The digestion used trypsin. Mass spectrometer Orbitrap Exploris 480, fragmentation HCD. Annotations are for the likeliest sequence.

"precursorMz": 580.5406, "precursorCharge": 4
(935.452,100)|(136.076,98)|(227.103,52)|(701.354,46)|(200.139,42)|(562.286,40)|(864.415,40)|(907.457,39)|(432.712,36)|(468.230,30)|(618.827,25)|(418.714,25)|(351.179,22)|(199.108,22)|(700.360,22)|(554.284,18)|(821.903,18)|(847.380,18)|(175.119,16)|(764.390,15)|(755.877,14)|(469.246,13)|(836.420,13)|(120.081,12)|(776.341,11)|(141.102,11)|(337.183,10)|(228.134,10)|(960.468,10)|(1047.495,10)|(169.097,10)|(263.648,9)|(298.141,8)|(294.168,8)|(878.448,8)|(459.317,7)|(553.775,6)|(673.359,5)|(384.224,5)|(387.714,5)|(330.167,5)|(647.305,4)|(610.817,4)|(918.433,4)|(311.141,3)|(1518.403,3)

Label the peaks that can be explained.
175.119 → y1 +R
459.317 → y3 +KR
387.714 → y6++ +EAD
469.246 → y7++ +Y
562.286 → y8++ +W
618.827 → y9++ +L
700.360 → y10++ +Y
764.390 → y11++ +Q
821.903 → y12++ +D
878.448 → y13++ +L
330.167 → b3 +ITD
553.775 → y8-NH3++
755.877 → y11-NH3++
136.076 → Imm-Y

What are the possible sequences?
ITDAYLDQYLWYEADKRR - 99%

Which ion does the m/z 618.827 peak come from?
m/z 618.827: y9++, the last 9 residues (LWYEADKRR), charge 2+.